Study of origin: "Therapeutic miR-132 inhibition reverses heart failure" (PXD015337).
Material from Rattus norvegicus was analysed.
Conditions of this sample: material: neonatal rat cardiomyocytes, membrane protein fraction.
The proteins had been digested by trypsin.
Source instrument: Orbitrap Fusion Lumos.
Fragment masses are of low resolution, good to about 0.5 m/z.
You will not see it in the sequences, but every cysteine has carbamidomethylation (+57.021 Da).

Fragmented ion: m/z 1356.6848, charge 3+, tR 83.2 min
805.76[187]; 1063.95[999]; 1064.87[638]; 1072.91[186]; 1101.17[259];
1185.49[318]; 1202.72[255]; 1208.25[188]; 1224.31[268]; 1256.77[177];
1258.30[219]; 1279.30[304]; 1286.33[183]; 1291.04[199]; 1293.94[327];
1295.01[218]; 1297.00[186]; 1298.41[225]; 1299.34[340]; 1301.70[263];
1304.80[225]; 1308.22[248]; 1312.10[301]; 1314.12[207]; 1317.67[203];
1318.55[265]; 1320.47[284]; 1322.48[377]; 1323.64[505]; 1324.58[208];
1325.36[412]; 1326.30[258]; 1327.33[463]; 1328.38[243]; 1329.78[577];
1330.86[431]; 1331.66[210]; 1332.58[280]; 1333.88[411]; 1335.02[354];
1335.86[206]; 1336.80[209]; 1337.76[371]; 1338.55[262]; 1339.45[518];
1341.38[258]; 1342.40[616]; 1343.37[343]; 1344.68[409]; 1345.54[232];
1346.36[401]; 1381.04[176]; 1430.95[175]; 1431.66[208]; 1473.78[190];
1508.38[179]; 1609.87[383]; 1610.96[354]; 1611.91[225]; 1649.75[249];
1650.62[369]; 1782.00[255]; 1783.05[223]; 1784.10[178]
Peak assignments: y14 1609.87; y16 +GD 1782.00; y22(2+) 1185.49; y36(3+) 1314.12; b13 1473.78; y24(2+) or b25-H2O(2+) 1298.41; y14 M+1 1610.96; y16 M+1 1783.05
Top candidate: QVQEFLKDGDDVVILGVFQGVGDPGYLQYQDAANTLR - 60%; alternatively anything else - 40%
Precursor neutral mass: 4067.033 Da